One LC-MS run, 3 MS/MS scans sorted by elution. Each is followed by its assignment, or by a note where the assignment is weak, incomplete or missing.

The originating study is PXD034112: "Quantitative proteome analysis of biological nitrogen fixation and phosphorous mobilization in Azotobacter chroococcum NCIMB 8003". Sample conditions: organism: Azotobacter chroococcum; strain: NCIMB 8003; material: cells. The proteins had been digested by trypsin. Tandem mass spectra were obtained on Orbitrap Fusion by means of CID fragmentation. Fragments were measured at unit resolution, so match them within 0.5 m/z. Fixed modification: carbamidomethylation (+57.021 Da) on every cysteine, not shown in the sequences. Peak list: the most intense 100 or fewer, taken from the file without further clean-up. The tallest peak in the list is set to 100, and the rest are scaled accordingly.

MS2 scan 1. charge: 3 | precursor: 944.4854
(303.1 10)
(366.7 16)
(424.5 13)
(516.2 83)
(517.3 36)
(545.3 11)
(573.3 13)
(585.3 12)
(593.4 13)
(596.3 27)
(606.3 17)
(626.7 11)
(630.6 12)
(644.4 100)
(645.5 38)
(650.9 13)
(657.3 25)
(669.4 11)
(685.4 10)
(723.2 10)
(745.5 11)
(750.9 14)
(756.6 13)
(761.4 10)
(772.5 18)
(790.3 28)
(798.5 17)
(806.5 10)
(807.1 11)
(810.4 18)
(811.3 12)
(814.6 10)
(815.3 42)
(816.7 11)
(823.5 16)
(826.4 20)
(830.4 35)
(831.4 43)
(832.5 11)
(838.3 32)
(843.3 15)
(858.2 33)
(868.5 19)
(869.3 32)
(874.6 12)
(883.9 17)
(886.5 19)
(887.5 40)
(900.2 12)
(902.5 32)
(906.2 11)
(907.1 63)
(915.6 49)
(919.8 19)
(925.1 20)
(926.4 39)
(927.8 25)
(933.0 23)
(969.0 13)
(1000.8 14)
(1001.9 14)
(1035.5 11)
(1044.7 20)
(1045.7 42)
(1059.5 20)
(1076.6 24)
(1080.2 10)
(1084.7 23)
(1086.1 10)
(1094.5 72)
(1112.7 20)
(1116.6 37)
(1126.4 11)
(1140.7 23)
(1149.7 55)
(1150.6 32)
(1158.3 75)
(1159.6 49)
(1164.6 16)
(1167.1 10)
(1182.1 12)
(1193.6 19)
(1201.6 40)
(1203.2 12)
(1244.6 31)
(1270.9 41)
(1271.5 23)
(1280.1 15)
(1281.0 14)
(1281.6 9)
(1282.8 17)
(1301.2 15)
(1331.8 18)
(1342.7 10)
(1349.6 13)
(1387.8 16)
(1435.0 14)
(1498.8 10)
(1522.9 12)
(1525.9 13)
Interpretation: SVTEQQKNLSESAQVDQQSVQPFPR selected as M+1, 98%
Intensity explained: 31%
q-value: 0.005
Matched peaks: 516.2 (y4), 517.3 (y4 iso1), 545.3 (b5), 644.4 (y5), 645.5 (y5 iso1), 650.9 (y11^2), 657.3 (b12-H2O^2), 750.9 (y13^2), 806.5 (b15-H2O^2), 815.3 (b15^2), 830.4 (y7), 858.2 (y15^2), 1035.5 (b19-H2O^2), 1044.7 (b19^2), 1094.5 (b20^2), 1158.3 (b21^2), 1201.6 (y10), 1244.6 (b11), 1280.1 (b23^2)

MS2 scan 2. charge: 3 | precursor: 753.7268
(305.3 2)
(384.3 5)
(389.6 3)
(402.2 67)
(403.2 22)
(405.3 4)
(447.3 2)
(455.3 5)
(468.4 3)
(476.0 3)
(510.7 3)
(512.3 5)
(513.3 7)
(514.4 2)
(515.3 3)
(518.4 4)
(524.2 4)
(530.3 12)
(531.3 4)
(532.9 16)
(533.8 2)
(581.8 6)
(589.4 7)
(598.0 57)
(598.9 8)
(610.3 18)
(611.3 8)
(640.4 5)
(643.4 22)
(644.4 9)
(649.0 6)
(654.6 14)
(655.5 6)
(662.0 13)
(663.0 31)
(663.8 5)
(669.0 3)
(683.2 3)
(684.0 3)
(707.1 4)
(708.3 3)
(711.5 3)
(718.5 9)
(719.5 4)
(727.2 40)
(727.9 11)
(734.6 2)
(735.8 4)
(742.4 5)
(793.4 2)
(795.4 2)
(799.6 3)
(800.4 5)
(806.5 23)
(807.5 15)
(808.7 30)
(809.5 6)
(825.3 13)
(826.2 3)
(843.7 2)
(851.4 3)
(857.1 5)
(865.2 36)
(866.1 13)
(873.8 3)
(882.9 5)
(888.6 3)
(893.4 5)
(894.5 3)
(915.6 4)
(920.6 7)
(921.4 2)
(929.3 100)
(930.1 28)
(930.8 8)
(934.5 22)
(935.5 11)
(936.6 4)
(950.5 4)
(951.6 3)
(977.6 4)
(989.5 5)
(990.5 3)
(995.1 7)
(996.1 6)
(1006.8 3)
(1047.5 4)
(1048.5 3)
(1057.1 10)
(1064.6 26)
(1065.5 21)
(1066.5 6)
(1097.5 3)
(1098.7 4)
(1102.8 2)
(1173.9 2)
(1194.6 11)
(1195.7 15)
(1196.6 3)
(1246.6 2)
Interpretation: RLPQDPWGN[+0.9840]PYQYLQPGTK, 55% or RLPQDPWGNPYQYLQPGTK selected as M+1, 25% or RLPQDPWGNPYQ[+0.9840]YLQPGTK, 5%
The 1 Da shift has two readings: isotope or deamidation.
Matched peaks (best match): 384.3 (y4-H2O), 402.2 (y4), 403.2 (y4 iso1), 512.3 (y5-H2O), 513.3 (y5-NH3), 514.4 (y5-NH3 iso1), 530.3 (y5), 531.3 (y5 iso1), 581.8 (b10^2), 598.0 (y10^2), 610.3 (b5), 611.3 (b5 iso1), 643.4 (y6), 644.4 (y6 iso1), 654.6 (b11-H2O^2), 663.0 (b11^2), 718.5 (b12-H2O^2), 727.2 (b12^2), 806.5 (y7), 807.5 (y7 iso1), 808.7 (b13^2), 825.3 (y14^2), 865.2 (b14^2), 882.9 (y15^2), 893.4 (b7), 894.5 (b7 iso1), 929.3 (b15^2), 934.5 (y8), 935.5 (y8 iso1), 950.5 (b8), 1057.1 (b18^2), 1097.5 (y9), 1194.6 (y10)

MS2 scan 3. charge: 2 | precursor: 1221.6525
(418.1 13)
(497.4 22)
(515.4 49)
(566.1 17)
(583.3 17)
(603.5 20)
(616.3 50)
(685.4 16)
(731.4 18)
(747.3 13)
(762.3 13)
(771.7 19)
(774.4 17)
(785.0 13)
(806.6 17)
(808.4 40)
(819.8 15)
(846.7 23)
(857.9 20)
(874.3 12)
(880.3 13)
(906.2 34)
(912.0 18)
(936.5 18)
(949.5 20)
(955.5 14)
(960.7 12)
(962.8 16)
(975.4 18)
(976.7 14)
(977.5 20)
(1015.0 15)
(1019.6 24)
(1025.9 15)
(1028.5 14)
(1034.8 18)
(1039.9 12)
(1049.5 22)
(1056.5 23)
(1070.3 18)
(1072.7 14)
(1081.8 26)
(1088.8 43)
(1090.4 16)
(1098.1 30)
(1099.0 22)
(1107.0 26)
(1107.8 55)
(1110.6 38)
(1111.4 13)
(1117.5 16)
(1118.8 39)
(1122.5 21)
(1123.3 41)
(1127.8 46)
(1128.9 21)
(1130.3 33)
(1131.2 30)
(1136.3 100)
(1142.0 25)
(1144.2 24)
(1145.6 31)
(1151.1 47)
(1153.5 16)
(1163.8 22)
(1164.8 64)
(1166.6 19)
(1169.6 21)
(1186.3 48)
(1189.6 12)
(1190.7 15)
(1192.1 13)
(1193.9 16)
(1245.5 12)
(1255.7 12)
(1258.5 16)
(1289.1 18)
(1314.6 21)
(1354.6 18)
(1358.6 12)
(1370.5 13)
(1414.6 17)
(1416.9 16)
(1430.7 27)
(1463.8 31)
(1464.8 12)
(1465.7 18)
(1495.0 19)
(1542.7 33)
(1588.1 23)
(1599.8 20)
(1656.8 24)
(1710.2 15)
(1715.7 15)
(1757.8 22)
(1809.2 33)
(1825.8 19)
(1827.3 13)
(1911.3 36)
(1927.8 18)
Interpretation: VAPAGPGEIADAHEVQGLLTPVDGK selected as M+1, 55% or anything else, 45%
Matched peaks: 418.1 (y4), 515.4 (y5), 616.3 (y6), 774.4 (b9-H2O), 1049.5 (b12), 1136.3 (y23^2), 1255.7 (y12), 1414.6 (b15), 1463.8 (y14), 1464.8 (y14 iso1), 1542.7 (b16), 1599.8 (b17), 1825.8 (b19)